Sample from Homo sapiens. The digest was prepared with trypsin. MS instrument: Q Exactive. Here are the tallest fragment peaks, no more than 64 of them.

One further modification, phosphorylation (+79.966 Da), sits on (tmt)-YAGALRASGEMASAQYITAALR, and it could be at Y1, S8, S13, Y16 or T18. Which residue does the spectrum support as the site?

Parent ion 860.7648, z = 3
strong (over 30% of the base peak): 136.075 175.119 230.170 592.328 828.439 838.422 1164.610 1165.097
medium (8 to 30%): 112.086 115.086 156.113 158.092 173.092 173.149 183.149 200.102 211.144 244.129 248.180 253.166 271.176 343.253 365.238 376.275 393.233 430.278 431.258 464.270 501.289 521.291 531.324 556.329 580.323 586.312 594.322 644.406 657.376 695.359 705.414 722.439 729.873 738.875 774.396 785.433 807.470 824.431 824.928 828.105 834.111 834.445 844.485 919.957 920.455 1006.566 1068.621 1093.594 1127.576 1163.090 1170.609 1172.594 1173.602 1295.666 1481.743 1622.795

The modification must be on S8, not on S13, to fit y10 at 1093.594, y12 at 1295.666 and y14 at 1481.743. The observation of b3 at 521.291, b4 at 592.328 and b5 at 705.414 is consistent with S8 and inconsistent with Y1. Ion(s) y7 at 807.470, y10 at 1093.594 and y12 at 1295.666: match for S8, no match for Y16. The modification is located at S8, i.e. (tmt)-YAGALRAS(ph)GEMASAQYITAALR.

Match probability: 99%
Labelled peaks: 175.119 (y1 +R) | 430.278 (y4 +AAL) | 531.324 (y5 +T) | 644.406 (y6 +I) | 807.470 (y7 +Y) | 1006.566 (y9 +AQ) | 1093.594 (y10 +S) | 1295.666 (y12 +MA) | 1481.743 (y14 +GE) | 393.233 (b1 +(tmt)-Y) | 464.270 (b2 +A) | 521.291 (b3 +G) | 592.328 (b4 +A) | 705.414 (b5 +L) | 431.258 (b6²⁺ +R) | 158.092 (y1-NH3) | 271.176 (y2-NH3) | 844.485 (b6-NH3) | 501.289 (b8-H3PO4²⁺) | 594.322 (b10-H3PO4²⁺) | 695.359 (b12-H3PO4²⁺) | 738.875 (b13-H3PO4²⁺) | 774.396 (b14-H3PO4²⁺) | 838.422 (b15-H3PO4²⁺) | 919.957 (b16-H3PO4²⁺) | 365.238 (a1) | 828.105 (precursor-H3PO4³⁺) | 173.092 (internal-TA) | 200.102 (internal-AQ) | 244.129 (internal-TAA) | 112.086 (Imm-R-NH3) | 136.075 (Imm-Y) | 230.170 (whole tag) | 828.439 (precursor-H3PO4³⁺ M+1) | 920.455 (b16-H3PO4²⁺ M+1)